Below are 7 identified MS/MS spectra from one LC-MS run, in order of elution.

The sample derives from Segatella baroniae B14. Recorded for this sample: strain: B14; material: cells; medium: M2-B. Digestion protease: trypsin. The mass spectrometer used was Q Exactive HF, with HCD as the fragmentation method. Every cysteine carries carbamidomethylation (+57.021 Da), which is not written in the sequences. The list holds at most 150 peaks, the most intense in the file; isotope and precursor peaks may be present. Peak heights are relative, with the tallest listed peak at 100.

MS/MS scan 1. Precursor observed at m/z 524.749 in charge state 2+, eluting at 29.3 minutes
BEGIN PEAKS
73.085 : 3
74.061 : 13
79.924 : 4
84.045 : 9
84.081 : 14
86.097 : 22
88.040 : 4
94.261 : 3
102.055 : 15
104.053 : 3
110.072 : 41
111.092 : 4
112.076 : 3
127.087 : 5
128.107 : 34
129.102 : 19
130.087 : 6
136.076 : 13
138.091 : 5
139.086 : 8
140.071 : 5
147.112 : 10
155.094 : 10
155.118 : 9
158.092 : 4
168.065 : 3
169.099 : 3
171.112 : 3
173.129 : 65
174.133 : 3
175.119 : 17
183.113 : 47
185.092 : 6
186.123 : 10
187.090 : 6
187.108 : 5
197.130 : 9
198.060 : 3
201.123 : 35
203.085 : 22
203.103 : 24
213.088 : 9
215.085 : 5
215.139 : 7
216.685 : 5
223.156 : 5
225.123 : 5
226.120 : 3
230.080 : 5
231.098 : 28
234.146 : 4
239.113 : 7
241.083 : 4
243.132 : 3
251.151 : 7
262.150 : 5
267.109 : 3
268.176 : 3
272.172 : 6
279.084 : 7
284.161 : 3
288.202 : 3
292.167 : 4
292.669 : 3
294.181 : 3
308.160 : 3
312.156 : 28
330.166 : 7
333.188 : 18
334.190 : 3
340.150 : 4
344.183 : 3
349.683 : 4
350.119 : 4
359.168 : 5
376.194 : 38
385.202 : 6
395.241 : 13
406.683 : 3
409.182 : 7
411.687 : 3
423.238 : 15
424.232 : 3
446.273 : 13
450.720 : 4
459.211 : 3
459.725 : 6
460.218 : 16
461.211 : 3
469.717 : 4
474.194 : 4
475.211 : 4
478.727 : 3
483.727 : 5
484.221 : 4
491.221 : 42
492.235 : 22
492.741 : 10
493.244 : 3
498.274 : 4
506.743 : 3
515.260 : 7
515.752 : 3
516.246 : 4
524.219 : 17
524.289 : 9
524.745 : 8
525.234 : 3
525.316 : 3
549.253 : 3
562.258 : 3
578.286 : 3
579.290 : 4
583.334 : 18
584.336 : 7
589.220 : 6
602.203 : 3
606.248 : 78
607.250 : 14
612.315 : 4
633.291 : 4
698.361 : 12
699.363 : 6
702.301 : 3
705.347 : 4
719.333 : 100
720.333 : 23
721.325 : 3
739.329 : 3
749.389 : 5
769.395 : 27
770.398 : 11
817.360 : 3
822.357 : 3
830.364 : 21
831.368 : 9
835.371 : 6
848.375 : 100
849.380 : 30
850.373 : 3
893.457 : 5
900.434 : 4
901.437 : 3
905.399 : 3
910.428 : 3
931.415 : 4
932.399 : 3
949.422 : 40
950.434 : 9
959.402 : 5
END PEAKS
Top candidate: VTELDDNSR (99%)
Annotation:
175.119,y1
262.150,y2
376.194,y3
491.221,y4
606.248,y5
719.333,y6
848.375,y7
949.422,y8
475.211,y8 2+
201.123,b2
330.166,b3
158.092,y1-NH3
359.168,y3-NH3
474.194,y4-NH3
589.220,y5-NH3
702.301,y6-NH3
830.364,y7-H2O
931.415,y8-H2O
932.399,y8-NH3
183.113,b2-H2O
312.156,b3-H2O
173.129,a2
203.103,int(TE-CO)
213.088,int(TE-H2O)
215.139,int(EL-CO)
225.123,int(EL-H2O)
231.098,int(TE)
243.132,int(EL)
344.183,int(TEL)
459.211,int(TELD)
74.061,Imm-T
84.045,Imm-E-H2O
86.097,Imm-L/I
88.040,Imm-D
102.055,Imm-E
174.133,a2 isotope
607.250,y5 isotope
720.333,y6 isotope
831.368,y7-H2O isotope
849.380,y7 isotope
950.434,y8 isotope

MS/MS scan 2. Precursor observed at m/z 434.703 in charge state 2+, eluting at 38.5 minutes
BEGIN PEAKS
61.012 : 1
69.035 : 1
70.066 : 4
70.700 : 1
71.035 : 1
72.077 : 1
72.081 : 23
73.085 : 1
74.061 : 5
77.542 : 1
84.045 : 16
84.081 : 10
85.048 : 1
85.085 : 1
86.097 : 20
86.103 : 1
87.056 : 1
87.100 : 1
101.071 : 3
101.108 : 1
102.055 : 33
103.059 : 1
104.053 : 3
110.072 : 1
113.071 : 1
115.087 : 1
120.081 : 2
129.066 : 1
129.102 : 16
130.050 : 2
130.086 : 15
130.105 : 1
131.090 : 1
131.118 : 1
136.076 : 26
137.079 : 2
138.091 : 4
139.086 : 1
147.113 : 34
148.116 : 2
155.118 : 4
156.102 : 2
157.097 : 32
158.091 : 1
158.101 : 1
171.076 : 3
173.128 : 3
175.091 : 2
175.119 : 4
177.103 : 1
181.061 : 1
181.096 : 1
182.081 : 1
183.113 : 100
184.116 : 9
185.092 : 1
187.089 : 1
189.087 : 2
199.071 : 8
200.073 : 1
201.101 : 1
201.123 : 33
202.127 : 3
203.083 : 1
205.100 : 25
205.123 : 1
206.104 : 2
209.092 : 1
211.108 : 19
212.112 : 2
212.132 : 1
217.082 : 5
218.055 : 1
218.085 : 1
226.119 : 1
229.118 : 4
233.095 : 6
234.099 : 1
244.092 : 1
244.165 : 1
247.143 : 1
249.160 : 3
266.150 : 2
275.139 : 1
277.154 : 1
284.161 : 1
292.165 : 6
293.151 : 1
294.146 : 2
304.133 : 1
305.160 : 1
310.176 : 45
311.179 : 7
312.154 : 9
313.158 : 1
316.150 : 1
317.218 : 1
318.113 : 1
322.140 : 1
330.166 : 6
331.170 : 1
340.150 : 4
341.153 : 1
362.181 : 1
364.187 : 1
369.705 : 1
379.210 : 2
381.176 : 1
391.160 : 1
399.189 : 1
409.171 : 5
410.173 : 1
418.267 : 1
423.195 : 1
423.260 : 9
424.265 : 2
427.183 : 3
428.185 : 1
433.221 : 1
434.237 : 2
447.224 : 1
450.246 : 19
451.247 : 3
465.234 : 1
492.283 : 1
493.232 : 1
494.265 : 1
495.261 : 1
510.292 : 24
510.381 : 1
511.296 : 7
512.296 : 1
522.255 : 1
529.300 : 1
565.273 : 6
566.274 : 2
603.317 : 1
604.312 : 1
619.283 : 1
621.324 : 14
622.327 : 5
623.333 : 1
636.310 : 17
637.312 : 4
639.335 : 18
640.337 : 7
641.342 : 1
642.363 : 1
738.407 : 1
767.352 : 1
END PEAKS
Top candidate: TMADAGFR (90%)
Annotation:
175.119,y1
379.210,y3
450.246,y4
565.273,y5
636.310,y6
767.352,y7
233.095,b2
304.133,b3
158.091,y1-NH3
305.160,y2-NH3
362.181,y3-NH3
619.283,y6-NH3
74.061,a1
205.100,a2
104.053,Imm-M
120.081,Imm-F
206.104,a2 isotope
234.099,b2 isotope
451.247,y4 isotope
566.274,y5 isotope
637.312,y6 isotope
Further peaks fit a co-eluting peptide: EVESLYK (2+), giving y1 147.113, b2 229.118, y2 310.176, y3 423.260, y4 510.292, y5 639.335, y6 738.407

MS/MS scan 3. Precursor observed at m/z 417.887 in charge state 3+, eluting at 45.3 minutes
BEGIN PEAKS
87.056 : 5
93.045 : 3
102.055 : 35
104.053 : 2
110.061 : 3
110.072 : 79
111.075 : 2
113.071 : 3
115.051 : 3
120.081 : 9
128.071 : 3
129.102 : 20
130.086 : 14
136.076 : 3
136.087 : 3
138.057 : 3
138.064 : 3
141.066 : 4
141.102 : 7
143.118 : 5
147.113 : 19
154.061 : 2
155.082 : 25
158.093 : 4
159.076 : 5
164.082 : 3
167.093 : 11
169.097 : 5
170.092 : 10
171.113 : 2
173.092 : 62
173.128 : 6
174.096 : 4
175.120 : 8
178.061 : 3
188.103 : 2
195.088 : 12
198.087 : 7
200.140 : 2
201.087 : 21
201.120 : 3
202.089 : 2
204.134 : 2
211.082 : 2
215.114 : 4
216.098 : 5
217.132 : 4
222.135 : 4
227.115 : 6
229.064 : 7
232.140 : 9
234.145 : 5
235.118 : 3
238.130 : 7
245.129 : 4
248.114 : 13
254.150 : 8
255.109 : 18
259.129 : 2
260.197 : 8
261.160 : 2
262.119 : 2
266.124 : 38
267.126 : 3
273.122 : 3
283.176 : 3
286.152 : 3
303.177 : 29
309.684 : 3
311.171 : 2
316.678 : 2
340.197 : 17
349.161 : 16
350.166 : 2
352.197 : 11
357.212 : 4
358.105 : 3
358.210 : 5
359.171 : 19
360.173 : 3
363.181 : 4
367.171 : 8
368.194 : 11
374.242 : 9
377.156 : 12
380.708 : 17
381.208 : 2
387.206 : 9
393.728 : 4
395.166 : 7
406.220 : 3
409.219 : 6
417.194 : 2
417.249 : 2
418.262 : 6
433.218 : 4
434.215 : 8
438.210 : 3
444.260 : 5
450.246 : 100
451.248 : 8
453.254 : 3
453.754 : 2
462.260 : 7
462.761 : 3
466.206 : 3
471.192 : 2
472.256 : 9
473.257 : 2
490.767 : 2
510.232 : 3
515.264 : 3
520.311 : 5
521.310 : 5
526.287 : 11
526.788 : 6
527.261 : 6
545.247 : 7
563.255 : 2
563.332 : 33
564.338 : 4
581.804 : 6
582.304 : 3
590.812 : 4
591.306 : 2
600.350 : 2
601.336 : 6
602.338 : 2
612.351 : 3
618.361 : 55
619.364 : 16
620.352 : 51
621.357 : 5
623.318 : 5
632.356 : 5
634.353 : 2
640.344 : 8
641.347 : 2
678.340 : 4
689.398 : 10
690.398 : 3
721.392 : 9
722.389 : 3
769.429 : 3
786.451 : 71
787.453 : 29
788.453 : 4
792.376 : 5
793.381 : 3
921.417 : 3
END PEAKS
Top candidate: AEAGHPAPFNLK (99%)
Annotation:
147.113,y1
260.197,y2
374.242,y3
521.310,y4
261.160,y4 2+
618.361,y5
309.684,y5 2+
689.398,y6
786.451,y7
393.728,y7 2+
462.260,y8 2+
490.767,y9 2+
526.287,y10 2+
590.812,y11 2+
201.087,b2
466.206,b5
563.255,b6
129.102,y1-H2O
130.086,y1-NH3
357.212,y3-NH3
601.336,y5-NH3
769.429,y7-NH3
581.804,y11-H2O 2+
545.247,b6-H2O
173.092,a2
438.210,a5
266.124,int(AGH)
359.171,int(PFN)
395.166,int(EAGH)
472.256,int(PFNL)
527.261,int(PAPFN)
640.344,int(PAPFNL)
87.056,Imm-N
102.055,Imm-E
110.072,Imm-H
120.081,Imm-F
111.075,Imm-H isotope
174.096,a2 isotope
202.089,b2 isotope
267.126,int(AGH) isotope
360.173,int(PFN) isotope
462.761,y8 2+ isotope
473.257,int(PFNL) isotope
526.788,y10 2+ isotope
582.304,y11-H2O 2+ isotope
602.338,y5-NH3 isotope
619.364,y5 isotope
641.347,int(PAPFNL) isotope
690.398,y6 isotope
787.453,y7 isotope
788.453,y7 2nd isotope
Further peaks fit a co-eluting peptide: GGTGLFAGR (2+), giving b2 115.051, y1 175.120, b3 216.098, y2 232.140, b4 273.122, y3 303.177, y4 450.246, y5 563.332, y6 620.352

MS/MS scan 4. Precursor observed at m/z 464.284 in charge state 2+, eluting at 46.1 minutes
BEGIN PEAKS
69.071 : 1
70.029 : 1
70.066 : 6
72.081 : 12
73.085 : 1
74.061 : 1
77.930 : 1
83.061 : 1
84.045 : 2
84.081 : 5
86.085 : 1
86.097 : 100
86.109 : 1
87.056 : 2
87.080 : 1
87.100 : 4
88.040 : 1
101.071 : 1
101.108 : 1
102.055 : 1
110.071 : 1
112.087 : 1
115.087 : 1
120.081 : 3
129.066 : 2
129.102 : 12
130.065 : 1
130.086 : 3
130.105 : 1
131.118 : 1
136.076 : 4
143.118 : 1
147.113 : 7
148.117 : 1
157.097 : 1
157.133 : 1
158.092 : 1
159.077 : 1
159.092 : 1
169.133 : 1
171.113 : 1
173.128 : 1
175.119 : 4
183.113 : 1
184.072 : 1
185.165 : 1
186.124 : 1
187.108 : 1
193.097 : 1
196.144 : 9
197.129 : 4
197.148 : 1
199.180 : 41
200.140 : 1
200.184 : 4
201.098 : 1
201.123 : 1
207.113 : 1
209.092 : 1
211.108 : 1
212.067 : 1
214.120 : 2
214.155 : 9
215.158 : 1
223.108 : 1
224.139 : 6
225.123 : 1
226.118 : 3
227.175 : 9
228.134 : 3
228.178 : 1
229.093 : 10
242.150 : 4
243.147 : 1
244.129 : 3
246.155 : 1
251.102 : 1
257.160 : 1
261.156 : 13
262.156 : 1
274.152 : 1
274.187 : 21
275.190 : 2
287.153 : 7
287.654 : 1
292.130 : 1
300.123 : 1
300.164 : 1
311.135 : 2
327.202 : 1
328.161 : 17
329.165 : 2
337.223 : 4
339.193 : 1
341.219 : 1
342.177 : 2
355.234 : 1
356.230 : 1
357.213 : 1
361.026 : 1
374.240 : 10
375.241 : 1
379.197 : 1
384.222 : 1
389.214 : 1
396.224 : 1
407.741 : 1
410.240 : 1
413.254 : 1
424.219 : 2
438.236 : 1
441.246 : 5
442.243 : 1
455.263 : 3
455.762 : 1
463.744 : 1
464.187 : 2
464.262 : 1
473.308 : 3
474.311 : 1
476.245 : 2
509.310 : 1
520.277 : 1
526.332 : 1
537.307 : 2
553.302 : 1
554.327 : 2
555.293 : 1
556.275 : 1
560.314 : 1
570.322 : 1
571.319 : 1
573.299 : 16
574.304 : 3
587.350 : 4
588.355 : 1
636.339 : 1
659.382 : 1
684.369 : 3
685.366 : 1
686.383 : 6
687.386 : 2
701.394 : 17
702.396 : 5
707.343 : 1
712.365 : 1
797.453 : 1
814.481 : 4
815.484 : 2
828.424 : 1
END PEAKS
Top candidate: LLNNVINK (99%)
Annotation:
147.113,y1
261.156,y2
374.240,y3
473.308,y4
587.350,y5
701.394,y6
814.481,y7
407.741,y7 2+
227.175,b2
341.219,b3
455.263,b4
554.327,b5
129.102,y1-H2O
130.086,y1-NH3
243.147,y2-H2O
244.129,y2-NH3
356.230,y3-H2O
357.213,y3-NH3
570.322,y5-NH3
684.369,y6-NH3
797.453,y7-NH3
438.236,b4-NH3
537.307,b5-NH3
199.180,a2
526.332,a5
186.124,int(NV-CO)
200.140,int(LN-CO)
201.098,int(NN-CO)
214.120,int(NV)
228.134,int(LN)
229.093,int(NN)
327.202,int(NVI)
328.161,int(NNV)
342.177,int(LNN)
441.246,int(LNNV)
72.081,Imm-V
84.081,Imm-K-NH3
86.097,Imm-L/I
87.056,Imm-N
101.108,Imm-K
73.085,Imm-V isotope
130.105,y1-H2O isotope
148.117,y1 isotope
200.184,a2 isotope
228.178,b2 isotope
262.156,y2 isotope
329.165,int(NNV) isotope
375.241,y3 isotope
474.311,y4 isotope
588.355,y5 isotope
702.396,y6 isotope
815.484,y7 isotope
Further peaks fit a co-eluting peptide: QILPSDVR (2+), giving y1 175.119, b2 242.150, y2 274.187, b3 355.234, y3 389.214, y4 476.245, y5 573.299, y6 686.383

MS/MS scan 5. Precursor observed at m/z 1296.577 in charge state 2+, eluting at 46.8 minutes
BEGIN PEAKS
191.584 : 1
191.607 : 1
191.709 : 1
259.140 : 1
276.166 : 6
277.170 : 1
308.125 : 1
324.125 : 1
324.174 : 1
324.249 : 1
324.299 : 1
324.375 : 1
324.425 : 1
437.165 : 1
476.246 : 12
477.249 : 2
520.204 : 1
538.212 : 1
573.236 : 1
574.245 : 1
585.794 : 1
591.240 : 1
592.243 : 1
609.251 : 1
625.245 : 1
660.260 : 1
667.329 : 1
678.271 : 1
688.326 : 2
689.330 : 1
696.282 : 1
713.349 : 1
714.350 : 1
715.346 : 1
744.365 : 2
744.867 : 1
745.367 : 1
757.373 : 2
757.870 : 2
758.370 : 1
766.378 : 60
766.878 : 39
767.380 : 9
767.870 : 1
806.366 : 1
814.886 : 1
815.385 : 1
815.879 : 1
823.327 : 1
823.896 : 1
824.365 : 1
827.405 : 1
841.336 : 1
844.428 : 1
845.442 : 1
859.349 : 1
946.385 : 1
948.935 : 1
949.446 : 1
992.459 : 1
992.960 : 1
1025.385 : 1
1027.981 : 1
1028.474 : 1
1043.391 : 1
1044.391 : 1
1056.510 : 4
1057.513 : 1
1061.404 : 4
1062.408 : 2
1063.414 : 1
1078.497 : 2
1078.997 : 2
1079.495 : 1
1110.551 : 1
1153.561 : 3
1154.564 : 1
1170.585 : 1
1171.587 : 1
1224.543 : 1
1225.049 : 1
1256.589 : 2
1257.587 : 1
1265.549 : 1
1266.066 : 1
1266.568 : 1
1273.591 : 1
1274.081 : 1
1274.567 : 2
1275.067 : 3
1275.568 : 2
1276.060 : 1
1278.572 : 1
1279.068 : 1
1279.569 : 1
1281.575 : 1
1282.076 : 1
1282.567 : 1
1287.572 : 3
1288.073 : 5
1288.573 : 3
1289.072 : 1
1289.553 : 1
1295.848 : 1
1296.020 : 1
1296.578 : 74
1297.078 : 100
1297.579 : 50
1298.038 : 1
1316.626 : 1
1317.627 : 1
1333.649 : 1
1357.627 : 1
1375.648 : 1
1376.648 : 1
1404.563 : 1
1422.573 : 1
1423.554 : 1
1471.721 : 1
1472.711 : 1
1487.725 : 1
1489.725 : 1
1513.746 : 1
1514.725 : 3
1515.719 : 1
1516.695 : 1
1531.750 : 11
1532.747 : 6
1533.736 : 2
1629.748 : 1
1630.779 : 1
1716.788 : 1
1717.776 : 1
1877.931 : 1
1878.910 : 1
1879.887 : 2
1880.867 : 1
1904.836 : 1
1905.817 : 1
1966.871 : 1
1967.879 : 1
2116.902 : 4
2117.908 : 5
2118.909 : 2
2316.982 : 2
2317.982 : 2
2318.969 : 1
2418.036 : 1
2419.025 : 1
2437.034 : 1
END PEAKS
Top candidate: SGYETASYSDPTYPTQRPDAETR (90%)
Annotation:
276.166,y2
476.246,y4
688.326,y6
844.428,y7
1170.585,y10
1333.649,y11
667.329,y11 2+
1531.750,y13
766.378,y13 2+
823.896,y14 2+
948.935,y16 2+
992.459,y17 2+
1027.981,y18 2+
1078.497,y19 2+
1224.543,y21 2+
308.125,b3
437.165,b4
538.212,b5
609.251,b6
696.282,b7
859.349,b8
946.385,b9
1061.404,b10
1422.573,b13
1904.836,b17
2116.902,b19
2316.982,b21
2418.036,b22
259.140,y2-NH3
827.405,y7-NH3
1056.510,y9-NH3
1153.561,y10-NH3
1316.626,y11-NH3
1513.746,y13-H2O
1514.725,y13-NH3
757.373,y13-H2O 2+
757.870,y13-NH3 2+
1629.748,y14-NH3
814.886,y14-H2O 2+
815.385,y14-NH3 2+
1716.788,y15-NH3
1966.871,y17-NH3
520.204,b5-H2O
591.240,b6-H2O
678.271,b7-H2O
841.336,b8-H2O
1043.391,b10-H2O
1404.563,b13-H2O
1287.572,p-H2O 2+
1296.578,p 2+
277.170,y2 isotope
477.249,y4 isotope
592.243,b6-H2O isotope
689.330,y6 isotope
758.370,y13-NH3 2+ isotope
766.878,y13 2+ isotope
767.380,y13 2+ 2nd isotope
815.879,y14-NH3 2+ isotope
992.960,y17 2+ isotope
1028.474,y18 2+ isotope
1044.391,b10-H2O isotope
1057.513,y9-NH3 isotope
1062.408,b10 isotope
1063.414,b10 2nd isotope
1078.997,y19 2+ isotope
1079.495,y19 2+ 2nd isotope
1154.564,y10-NH3 isotope
1171.587,y10 isotope
1225.049,y21 2+ isotope
1288.073,p-H2O 2+ isotope
1288.573,p-H2O 2+ 2nd isotope
1289.072,p-H2O 2+ 3rd isotope
1297.078,p 2+ isotope
1297.579,p 2+ 2nd isotope
1317.627,y11-NH3 isotope
1515.719,y13-NH3 isotope
1532.747,y13 isotope
1967.879,y17-NH3 isotope
2117.908,b19 isotope
2118.909,b19 2nd isotope
2317.982,b21 isotope
2318.969,b21 2nd isotope
2419.025,b22 isotope

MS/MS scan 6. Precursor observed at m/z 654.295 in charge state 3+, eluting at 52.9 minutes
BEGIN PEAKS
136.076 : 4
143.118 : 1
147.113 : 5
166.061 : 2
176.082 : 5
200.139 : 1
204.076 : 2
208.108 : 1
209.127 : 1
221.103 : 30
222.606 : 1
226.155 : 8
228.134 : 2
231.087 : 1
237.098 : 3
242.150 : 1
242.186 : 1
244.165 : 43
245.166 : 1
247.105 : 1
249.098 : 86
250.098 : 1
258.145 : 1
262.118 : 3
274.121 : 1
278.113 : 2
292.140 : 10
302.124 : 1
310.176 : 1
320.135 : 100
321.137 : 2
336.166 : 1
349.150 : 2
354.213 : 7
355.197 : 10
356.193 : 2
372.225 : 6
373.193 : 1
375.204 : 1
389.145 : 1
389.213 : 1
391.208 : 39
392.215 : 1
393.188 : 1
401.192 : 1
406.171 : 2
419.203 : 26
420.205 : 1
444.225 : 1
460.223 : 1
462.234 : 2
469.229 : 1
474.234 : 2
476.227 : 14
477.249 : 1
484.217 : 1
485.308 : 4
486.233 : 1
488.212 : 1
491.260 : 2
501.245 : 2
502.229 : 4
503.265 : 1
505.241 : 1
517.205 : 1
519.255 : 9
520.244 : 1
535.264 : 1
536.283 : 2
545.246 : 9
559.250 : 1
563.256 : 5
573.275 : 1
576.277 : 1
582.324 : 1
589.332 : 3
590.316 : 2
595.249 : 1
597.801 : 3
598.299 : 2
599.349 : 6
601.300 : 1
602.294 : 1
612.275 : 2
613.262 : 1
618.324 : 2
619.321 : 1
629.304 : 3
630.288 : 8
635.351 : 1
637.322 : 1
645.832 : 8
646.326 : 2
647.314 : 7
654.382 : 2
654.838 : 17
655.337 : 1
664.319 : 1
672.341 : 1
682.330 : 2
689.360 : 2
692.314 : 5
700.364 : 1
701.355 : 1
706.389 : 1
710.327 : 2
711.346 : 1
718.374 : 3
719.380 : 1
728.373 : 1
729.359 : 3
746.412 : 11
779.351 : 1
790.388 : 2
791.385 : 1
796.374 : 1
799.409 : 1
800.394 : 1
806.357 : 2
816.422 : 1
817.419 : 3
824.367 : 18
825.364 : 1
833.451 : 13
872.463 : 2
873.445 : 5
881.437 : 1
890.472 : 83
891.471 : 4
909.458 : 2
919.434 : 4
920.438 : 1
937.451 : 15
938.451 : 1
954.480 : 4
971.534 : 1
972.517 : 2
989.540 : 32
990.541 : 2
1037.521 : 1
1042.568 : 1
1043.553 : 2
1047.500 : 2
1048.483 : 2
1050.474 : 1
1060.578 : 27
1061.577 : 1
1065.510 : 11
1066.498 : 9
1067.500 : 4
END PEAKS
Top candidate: YNLEQSTDEYEISNQK (90%)
Annotation:
147.113,y1
389.213,y3
589.332,y5
718.374,y6
881.437,y7
563.256,y9 2+
278.113,b2
520.244,b4
258.145,y2-NH3
700.364,y6-H2O
502.229,b4-H2O
630.288,b5-H2O
136.076,Imm-Y
719.380,y6 isotope

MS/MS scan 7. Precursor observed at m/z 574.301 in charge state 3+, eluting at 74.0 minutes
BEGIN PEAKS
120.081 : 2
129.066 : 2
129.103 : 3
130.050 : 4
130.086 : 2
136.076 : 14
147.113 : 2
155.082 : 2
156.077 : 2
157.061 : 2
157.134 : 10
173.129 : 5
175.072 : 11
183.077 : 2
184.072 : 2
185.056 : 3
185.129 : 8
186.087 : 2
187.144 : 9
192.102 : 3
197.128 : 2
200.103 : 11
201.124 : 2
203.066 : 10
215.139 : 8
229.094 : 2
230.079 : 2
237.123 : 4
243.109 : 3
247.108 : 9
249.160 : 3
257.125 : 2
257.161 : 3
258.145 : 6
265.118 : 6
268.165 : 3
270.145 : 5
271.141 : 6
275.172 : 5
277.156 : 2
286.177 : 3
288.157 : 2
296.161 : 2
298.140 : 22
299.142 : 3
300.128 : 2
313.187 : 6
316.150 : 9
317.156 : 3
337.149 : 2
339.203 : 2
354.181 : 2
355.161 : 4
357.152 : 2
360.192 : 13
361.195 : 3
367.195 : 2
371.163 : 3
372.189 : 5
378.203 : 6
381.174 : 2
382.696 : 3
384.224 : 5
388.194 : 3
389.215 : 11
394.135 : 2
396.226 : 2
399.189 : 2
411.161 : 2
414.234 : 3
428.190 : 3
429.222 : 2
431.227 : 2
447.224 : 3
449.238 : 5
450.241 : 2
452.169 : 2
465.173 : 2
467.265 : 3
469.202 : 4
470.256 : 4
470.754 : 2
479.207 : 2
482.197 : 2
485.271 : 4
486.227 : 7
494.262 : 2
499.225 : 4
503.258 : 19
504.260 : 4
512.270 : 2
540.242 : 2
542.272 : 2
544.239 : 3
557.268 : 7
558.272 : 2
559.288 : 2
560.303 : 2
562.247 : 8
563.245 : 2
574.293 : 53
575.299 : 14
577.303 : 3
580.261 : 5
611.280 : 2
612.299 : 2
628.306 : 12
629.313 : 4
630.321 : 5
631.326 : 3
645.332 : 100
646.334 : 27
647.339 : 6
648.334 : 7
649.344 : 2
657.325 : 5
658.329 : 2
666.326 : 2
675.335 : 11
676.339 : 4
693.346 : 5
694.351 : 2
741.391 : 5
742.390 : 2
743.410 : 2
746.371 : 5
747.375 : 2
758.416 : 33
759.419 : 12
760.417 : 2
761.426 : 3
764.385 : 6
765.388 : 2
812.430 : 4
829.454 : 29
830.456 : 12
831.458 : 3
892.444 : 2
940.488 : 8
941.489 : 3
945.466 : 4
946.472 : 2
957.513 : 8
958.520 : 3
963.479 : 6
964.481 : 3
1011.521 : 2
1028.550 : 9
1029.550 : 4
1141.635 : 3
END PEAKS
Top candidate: DSIYTLAQAIAANNQK (99%)
Annotation:
147.113,y1
275.172,y2
389.215,y3
503.258,y4
645.332,y6
758.416,y7
829.454,y8
957.513,y9
1028.550,y10
1141.635,y11
203.066,b2
316.150,b3
580.261,b5
693.346,b6
764.385,b7
892.444,b8
963.479,b9
129.103,y1-H2O
130.086,y1-NH3
257.161,y2-H2O
258.145,y2-NH3
372.189,y3-NH3
486.227,y4-NH3
557.268,y5-NH3
628.306,y6-NH3
741.391,y7-NH3
812.430,y8-NH3
940.488,y9-NH3
1011.521,y10-NH3
185.056,b2-H2O
298.140,b3-H2O
562.247,b5-H2O
675.335,b6-H2O
746.371,b7-H2O
945.466,b9-H2O
175.072,a2
288.157,a3
157.134,int(LA-CO)
173.129,int(SI-CO)
185.129,int(LA)
186.087,int(AN)
187.144,int(TL-CO)
197.128,int(TL-H2O)
200.103,int(AQ)
201.124,int(SI)
215.139,int(TL)
229.094,int(NN)
237.123,int(YT-CO)
243.109,int(NQ)
247.108,int(YT-H2O)
249.160,int(IY-CO)
257.125,int(AAN)
265.118,int(YT)
268.165,int(TLA-H2O)
271.141,int(AQA)
277.156,int(IY)
286.177,int(TLA)
313.187,int(LAQ)
357.152,int(NNQ)
360.192,int(IYT-H2O)
378.203,int(IYT)
384.224,int(LAQA)
414.234,int(TLAQ)
428.190,int(ANNQ)
449.238,int(YTLA)
136.076,Imm-Y
299.142,b3-H2O isotope
317.156,b3 isotope
361.195,int(IYT-H2O) isotope
450.241,int(YTLA) isotope
504.260,y4 isotope
558.272,y5-NH3 isotope
629.313,y6-NH3 isotope
646.334,y6 isotope
647.339,y6 2nd isotope
676.339,b6-H2O isotope
694.351,b6 isotope
742.390,y7-NH3 isotope
747.375,b7-H2O isotope
759.419,y7 isotope
760.417,y7 2nd isotope
765.388,b7 isotope
830.456,y8 isotope
831.458,y8 2nd isotope
941.489,y9-NH3 isotope
946.472,b9-H2O isotope
958.520,y9 isotope
964.481,b9 isotope
1029.550,y10 isotope